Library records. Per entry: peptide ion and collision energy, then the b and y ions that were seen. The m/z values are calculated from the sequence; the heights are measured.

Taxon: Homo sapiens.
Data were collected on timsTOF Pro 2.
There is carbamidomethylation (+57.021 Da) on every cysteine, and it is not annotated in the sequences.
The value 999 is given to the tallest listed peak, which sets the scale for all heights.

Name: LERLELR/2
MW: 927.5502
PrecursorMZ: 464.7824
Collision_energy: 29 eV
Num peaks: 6
288.203 208 y2
399.235 153 b3
417.246 291 y3
530.330 999 y4
686.431 291 y5
754.446 513 b6

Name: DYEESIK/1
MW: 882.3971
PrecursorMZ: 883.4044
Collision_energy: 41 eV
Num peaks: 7
279.098 999 b2
408.140 394 b3
476.271 560 y4
537.183 757 b4
605.314 636 y5
624.215 197 b5
768.377 409 y6

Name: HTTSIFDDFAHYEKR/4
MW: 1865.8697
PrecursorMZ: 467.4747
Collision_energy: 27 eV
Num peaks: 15
239.114 544 b2
303.214 297 y2
340.162 425 b3
366.693 999 y5²⁺
402.212 455 y6²⁺
427.194 257 b4
432.257 495 y3
459.204 396 b8²⁺
475.746 959 y7²⁺
533.259 495 y8²⁺
540.278 228 b5
595.320 969 y4
732.379 99 y5
803.416 208 y6
1180.538 504 y9

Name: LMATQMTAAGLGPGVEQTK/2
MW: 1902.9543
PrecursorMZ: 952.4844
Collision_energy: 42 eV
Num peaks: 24
248.160 310 y2
376.219 264 y3
417.217 264 b4
505.262 873 y4
545.275 264 b5
661.352 517 y6
676.316 930 b6
758.404 999 y7
777.363 344 b7
815.426 815 y8
848.400 539 b8
919.438 241 b9
928.510 253 y9
976.459 115 b10
985.531 609 y10
1056.568 700 y11
1089.543 321 b11
1127.605 138 y12
1146.565 562 b12
1228.653 459 y13
1359.694 620 y14
1399.707 115 b15
1487.752 310 y15
1528.750 276 b16

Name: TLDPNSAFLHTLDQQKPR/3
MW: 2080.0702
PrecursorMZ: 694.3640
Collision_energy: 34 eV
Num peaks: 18
330.166 241 b3
400.267 276 y3
493.275 539 y8²⁺
528.325 344 y4
541.262 678 b5
561.804 919 y9²⁺
618.346 804 y10²⁺
656.384 551 y5
727.399 459 y12²⁺
771.411 999 y6
827.937 712 y14²⁺
876.463 976 y15²⁺
884.495 115 y7
933.977 287 y16²⁺
985.543 505 y8
1122.601 115 y9
1235.686 241 y10
1382.754 241 y11

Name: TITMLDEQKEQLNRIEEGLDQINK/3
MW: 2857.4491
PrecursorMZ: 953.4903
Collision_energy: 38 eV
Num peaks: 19
261.156 363 y2
560.311 596 b5
657.854 242 y11²⁺
659.321 555 b11²⁺
787.431 262 y7
835.447 373 y14²⁺
899.968 282 y15²⁺
907.477 394 b15²⁺
1028.045 293 y17²⁺
1036.520 111 b17²⁺
1121.573 131 b19²⁺
1150.080 252 y19²⁺
1179.086 363 b20²⁺
1189.577 101 b10
1206.622 999 y20²⁺
1272.142 504 y21²⁺
1299.658 404 b22²⁺
1322.666 585 y22²⁺
1356.679 131 b23²⁺

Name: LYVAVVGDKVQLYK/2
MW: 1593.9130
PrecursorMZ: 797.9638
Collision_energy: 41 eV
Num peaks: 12
277.155 945 b2
376.223 405 b3
423.260 661 y3
447.260 567 b4
546.329 500 b5
551.319 607 y4
645.397 999 b6
650.387 324 y5
893.509 742 y7
950.531 283 y8
1049.599 310 y9
1219.704 297 y11

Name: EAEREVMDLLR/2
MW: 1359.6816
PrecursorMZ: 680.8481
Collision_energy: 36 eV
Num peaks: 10
288.203 999 y2
401.287 662 y3
486.231 184 b4
647.354 612 y5
714.342 214 b6
746.423 347 y6
845.382 459 b7
875.466 734 y7
960.409 591 b8
1186.577 265 b10